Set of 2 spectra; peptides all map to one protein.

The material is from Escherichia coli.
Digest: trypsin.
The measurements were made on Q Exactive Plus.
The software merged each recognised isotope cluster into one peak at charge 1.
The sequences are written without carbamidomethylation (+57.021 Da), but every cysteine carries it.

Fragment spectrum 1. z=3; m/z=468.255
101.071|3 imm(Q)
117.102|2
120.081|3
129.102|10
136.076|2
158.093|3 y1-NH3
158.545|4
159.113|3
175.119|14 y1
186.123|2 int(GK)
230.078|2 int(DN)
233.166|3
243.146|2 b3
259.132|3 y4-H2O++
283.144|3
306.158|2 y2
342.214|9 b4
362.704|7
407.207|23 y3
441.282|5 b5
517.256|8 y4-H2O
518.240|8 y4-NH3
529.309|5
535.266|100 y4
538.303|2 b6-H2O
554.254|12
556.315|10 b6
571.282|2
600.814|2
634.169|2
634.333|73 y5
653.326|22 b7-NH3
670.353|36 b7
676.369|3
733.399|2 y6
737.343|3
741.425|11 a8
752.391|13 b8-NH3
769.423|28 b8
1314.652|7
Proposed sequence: GGKVVDNVVQTMR (99%)

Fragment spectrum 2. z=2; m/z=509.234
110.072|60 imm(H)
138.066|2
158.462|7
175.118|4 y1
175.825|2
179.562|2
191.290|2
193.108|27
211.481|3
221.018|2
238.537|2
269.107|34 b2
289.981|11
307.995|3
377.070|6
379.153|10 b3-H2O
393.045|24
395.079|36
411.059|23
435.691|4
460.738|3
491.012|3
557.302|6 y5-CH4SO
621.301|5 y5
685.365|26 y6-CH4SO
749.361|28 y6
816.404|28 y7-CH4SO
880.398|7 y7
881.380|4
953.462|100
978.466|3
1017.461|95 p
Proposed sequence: HMQGELM[Oxidation]R (99%)

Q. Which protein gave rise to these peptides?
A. Methyl-accepting chemotaxis protein I (tsr, P02942).

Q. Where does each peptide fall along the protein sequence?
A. HMQGELMR (258-265), GGKVVDNVVQTMR (340-352).

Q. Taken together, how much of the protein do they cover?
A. Coverage 4% (21/551 residues).